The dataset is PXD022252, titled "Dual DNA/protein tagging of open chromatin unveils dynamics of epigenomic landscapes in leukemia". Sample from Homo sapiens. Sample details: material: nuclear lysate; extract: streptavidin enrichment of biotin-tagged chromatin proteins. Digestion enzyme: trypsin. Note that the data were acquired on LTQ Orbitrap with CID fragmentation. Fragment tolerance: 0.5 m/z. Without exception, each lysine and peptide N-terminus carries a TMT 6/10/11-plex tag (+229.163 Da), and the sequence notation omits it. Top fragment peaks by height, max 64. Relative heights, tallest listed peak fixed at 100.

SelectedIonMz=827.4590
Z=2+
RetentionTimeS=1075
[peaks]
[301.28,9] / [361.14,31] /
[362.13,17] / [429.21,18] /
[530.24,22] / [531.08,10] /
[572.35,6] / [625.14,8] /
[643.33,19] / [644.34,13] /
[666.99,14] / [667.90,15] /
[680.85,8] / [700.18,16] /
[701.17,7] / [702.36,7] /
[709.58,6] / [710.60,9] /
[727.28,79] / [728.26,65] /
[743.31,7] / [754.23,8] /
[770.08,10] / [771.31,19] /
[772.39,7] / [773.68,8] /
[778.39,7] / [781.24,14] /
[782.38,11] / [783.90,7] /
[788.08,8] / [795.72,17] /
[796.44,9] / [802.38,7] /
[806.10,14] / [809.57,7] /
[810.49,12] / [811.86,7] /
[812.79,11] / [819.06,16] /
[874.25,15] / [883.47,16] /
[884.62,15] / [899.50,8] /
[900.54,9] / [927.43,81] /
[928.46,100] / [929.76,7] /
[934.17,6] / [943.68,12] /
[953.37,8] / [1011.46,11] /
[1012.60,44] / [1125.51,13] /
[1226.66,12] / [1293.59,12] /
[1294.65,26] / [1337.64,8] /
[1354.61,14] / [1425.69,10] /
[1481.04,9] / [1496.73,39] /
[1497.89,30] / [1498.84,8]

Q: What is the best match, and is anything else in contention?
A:
  AQTLGAGVPPGDSVR, confident, 99%

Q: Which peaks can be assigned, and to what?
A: 301.28 (b1); 361.14 (y3); 429.21 (b2); 530.24 (b3); 531.08 (b3 iso1); 643.33 (b4); 727.28 (y7); 743.31 (a6); 754.23 (b6-NH3); 771.31 (b6); 772.39 (b6 iso1); 810.49 (b7-H2O); 883.47 (y9); 899.50 (a8); 927.43 (b8); 1011.46 (y11); 1293.59 (b12)

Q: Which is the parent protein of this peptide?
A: Isoform PML-2 of Protein PML (PML, P29590-8), residues 774 to 788 (not unique: other genes encoding it, 1).

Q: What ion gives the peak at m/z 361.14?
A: The signal at m/z 361.14 corresponds to y3, namely the last 3 residues (SVR), charge 1+.

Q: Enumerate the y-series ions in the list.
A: y3, y7, y9 and y11.

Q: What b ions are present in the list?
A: b1, b2, b3, b4, b6, b8 and b12.